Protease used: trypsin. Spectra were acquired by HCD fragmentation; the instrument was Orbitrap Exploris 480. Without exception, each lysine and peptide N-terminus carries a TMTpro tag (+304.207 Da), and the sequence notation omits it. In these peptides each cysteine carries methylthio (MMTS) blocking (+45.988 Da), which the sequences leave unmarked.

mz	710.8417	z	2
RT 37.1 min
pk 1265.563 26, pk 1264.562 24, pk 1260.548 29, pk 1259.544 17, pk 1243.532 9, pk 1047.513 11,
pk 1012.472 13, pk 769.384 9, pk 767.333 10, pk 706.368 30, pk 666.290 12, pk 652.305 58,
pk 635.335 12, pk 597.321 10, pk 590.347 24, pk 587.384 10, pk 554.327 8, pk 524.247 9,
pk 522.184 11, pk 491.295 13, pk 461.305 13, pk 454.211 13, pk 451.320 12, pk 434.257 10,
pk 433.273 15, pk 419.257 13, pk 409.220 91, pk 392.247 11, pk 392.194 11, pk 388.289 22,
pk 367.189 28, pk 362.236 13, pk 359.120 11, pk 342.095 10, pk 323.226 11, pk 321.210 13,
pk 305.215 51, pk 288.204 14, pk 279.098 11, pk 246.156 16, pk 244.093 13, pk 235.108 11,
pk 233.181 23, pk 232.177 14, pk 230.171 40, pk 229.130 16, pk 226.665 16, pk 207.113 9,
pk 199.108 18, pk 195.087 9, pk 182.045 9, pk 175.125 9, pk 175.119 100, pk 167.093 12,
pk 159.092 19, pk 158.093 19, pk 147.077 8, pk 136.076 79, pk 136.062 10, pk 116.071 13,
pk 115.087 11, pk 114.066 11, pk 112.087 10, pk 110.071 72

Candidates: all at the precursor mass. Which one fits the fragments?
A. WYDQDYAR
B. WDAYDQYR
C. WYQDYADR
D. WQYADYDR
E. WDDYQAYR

WYDQDYAR, listed as A. Looking at matched b and y ions, we get 9 for A, 2 for B, 4 for C, 2 for D and 4 for E.

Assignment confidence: very strong
Explained peaks: Imm-R-NH3 at 112.09, Imm-Y at 136.08, y1-NH3 at 158.09, Imm-W at 159.09, y1 at 175.12, y2-NH3 at 229.13, y2 at 246.16, cleaved tag at 305.22, int(DQD) at 359.12, y3-NH3 at 392.19, y3 at 409.22, b1 at 491.30, int(YDQD) at 522.18, y4 at 524.25, y5 at 652.31, y6 at 767.33, b3 at 769.38, b5 at 1012.47